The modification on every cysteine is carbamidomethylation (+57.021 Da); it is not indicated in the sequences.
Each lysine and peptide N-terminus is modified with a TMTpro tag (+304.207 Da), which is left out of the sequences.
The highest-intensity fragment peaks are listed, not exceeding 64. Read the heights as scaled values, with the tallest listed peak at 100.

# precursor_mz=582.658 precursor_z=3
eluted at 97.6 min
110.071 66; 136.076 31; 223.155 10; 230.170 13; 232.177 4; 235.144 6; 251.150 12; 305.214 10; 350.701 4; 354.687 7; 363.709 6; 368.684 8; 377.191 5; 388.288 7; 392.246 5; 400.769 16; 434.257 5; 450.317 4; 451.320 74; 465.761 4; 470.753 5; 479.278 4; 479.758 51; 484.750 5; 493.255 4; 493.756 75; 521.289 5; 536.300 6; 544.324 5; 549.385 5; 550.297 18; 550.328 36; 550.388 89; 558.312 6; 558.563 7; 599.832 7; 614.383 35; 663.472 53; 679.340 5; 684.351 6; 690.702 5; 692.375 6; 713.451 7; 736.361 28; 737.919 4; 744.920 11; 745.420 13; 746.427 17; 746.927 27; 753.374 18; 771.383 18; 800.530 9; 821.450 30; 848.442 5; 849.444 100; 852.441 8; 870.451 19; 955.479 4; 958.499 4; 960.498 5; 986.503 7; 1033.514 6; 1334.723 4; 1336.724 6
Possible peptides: {"ESYSVYVYK": 0.99}
Molecular formula: C70[13C]14H126N12[15N]4O23
Explained intensity: 22%
Bonds covered: 8 of 8
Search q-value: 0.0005
Measured neutral mass: 1744.952 Da
What each peak is: 451.320 y1, 614.383 y2, 136.076 imm Y, 870.451 b5, 771.383 b4, 753.374 b4-H2O, 305.214 tag ion, 852.441 b5-H2O, 713.451 y3, 1033.514 b6, 684.351 b3, 521.289 b2, 434.257 b1

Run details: The sample was obtained from Mus musculus. The sample: material: pancreas tissue; extract: phosphopeptide enrichment (Fe-NTA). Digestion enzyme: trypsin. Fragmentation: HCD; instrument: Orbitrap Fusion Lumos.